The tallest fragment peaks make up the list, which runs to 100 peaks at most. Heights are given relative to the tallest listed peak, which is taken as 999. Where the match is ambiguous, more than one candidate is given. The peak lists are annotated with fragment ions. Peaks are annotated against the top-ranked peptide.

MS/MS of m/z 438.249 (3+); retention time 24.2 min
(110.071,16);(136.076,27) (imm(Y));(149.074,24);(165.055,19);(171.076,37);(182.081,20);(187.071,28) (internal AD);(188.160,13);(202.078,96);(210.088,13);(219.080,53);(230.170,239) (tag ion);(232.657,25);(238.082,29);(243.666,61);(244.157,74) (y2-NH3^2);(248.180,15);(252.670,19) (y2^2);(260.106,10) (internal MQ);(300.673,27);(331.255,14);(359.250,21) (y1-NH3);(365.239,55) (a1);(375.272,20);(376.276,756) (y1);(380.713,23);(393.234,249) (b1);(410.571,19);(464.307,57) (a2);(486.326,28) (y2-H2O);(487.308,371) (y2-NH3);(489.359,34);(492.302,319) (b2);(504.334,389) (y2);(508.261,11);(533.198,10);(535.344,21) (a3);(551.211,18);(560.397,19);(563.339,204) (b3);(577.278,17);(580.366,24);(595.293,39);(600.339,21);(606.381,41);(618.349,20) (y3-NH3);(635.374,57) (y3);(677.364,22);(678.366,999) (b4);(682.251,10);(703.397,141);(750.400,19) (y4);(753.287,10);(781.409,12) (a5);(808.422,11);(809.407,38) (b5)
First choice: [+229.1629]-YVADMQK[+229.1629] [98%]
Mods: a TMT 6/10/11-plex tag on the N-terminus and a TMT 6/10/11-plex tag on K7
Calculated monoisotopic mass: 1311.7263 Da
Explained intensity: 81%
Residues the ladder does not order: none

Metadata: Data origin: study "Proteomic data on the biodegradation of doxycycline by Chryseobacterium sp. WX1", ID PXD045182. Organism of origin: Chryseobacterium sp. P567. Sample details: strain: WX1; material: cells; time: 24 h; medium: doxycycline degradation medium. Proteins were cut into peptides with trypsin. Mass spectrometer: Orbitrap Exploris 480. Fragmentation method: HCD.